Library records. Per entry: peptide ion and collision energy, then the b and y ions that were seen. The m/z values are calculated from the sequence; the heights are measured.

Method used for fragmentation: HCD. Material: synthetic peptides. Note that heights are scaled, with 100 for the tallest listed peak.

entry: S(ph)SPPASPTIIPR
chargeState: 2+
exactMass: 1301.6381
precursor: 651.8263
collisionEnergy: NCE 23
mzs: [272.172, 352.090, 385.256, 520.180, 524.811, 607.212, 696.440, 783.472, 854.509, 951.562, 1031.481]
intensities: [9, 2, 5, 2, 100, 2, 16, 10, 1, 25, 2]
assignment: ["y_2", "b_3", "y_3", "b_5", "y_10^2", "b_6", "y_6", "y_7", "y_8", "y_9", "b_10"]

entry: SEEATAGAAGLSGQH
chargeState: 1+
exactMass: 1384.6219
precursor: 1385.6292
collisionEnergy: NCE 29
mzs: [156.077, 284.135, 341.157, 346.124, 417.162, 428.189, 518.209, 541.273, 589.246, 598.294, 646.268, 669.331, 717.305, 740.369, 788.342, 797.390, 845.364, 868.427, 958.448, 969.475, 1040.512, 1045.480, 1102.501, 1169.555, 1230.560]
intensities: [19, 3, 23, 3, 3, 66, 3, 21, 4, 100, 9, 73, 16, 27, 15, 79, 15, 37, 18, 26, 24, 10, 3, 16, 18]
assignment: ["y_1", "y_2", "y_3", "b_3", "b_4", "y_4", "b_5", "y_5", "b_6", "y_6", "b_7", "y_7", "b_8", "y_8", "b_9", "y_9", "b_10", "y_10", "b_11", "y_11", "y_12", "b_12", "b_13", "y_13", "b_14"]

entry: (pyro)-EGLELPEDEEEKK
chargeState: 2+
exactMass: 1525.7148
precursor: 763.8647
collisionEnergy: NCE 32
mzs: [147.113, 275.208, 282.145, 404.250, 411.187, 502.233, 524.271, 533.293, 558.775, 662.336, 777.362, 906.405, 1003.458, 1116.542, 1245.584]
intensities: [3, 6, 29, 4, 57, 27, 3, 4, 8, 7, 8, 7, 100, 8, 1]
assignment: ["y_1", "y_2", "b_3", "y_3", "b_4", "y_8^2", "b_5", "y_4", "y_9^2", "y_5", "y_6", "y_7", "y_8", "y_9", "y_10"]

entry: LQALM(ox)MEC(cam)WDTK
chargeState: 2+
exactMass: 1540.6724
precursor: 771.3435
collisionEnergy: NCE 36
mzs: [147.113, 242.150, 248.160, 313.187, 363.187, 549.267, 709.297, 838.340, 969.380, 1116.416, 1229.500, 1300.537]
intensities: [16, 100, 40, 52, 22, 22, 32, 16, 26, 10, 3, 6]
assignment: ["y_1", "b_2", "y_2", "b_3", "y_3", "y_4", "y_5", "y_6", "y_7", "y_8", "y_9", "y_10"]

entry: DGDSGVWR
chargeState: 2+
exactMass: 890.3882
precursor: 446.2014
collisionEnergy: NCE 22
mzs: [173.056, 175.119, 288.083, 302.664, 360.177, 361.198, 375.115, 388.688, 432.136, 460.267, 517.288, 531.205, 604.320, 717.284, 719.347, 776.369]
intensities: [35, 13, 50, 6, 5, 55, 20, 1, 7, 23, 82, 8, 100, 2, 41, 4]
assignment: ["b_2", "y_1", "b_3", "y_5^2", "y_6^2", "y_2", "b_4", "y_7^2", "b_5", "y_3", "y_4", "b_6", "y_5", "b_7", "y_6", "y_7"]

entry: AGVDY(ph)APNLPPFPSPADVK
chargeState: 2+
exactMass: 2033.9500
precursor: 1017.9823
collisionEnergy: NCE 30
mzs: [147.113, 246.181, 343.161, 529.298, 586.191, 616.330, 657.228, 713.383, 754.281, 860.451, 868.324, 957.504, 981.408, 1054.557, 1167.641, 1281.684, 1322.582, 1378.737, 1449.774]
intensities: [1, 3, 3, 8, 9, 2, 14, 23, 5, 4, 4, 10, 15, 100, 6, 2, 2, 26, 4]
assignment: ["y_1", "y_2", "b_4", "y_5", "b_5", "y_6", "b_6", "y_7", "b_7", "y_8", "b_8", "y_9", "b_9", "y_10", "y_11", "y_12", "b_12", "y_13", "y_14"]

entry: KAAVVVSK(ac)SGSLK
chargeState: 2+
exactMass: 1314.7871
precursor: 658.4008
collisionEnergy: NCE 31
mzs: [147.113, 200.139, 260.197, 271.176, 347.229, 370.245, 404.250, 469.313, 473.782, 491.282, 528.806, 568.382, 655.414, 661.388, 748.420, 825.519, 847.488, 946.557, 1045.625, 1056.605, 1116.662, 1169.689, 1187.699]
intensities: [11, 13, 7, 14, 3, 38, 11, 29, 1, 20, 1, 16, 4, 15, 60, 4, 82, 100, 37, 8, 60, 6, 49]
assignment: ["y_1", "b_2", "y_2", "b_3", "y_3", "b_4", "y_4", "b_5", "y_9^2", "y_5", "b_11^2", "b_6", "b_7", "y_6", "y_7", "b_8", "y_8", "y_9", "y_10", "b_11", "y_11", "b_12", "y_12"]

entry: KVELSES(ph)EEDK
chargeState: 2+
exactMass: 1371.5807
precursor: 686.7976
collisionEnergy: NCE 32
mzs: [147.113, 228.171, 262.140, 357.213, 391.182, 470.297, 520.225, 557.329, 686.372, 903.298, 1016.382, 1111.455, 1145.425, 1226.482, 1244.493]
intensities: [46, 41, 65, 35, 19, 35, 19, 14, 100, 24, 27, 8, 30, 5, 24]
assignment: ["y_1", "b_2", "y_2", "b_3", "y_3", "b_4", "y_4", "b_5", "b_6", "y_7", "y_8", "b_9", "y_9", "b_10", "y_10"]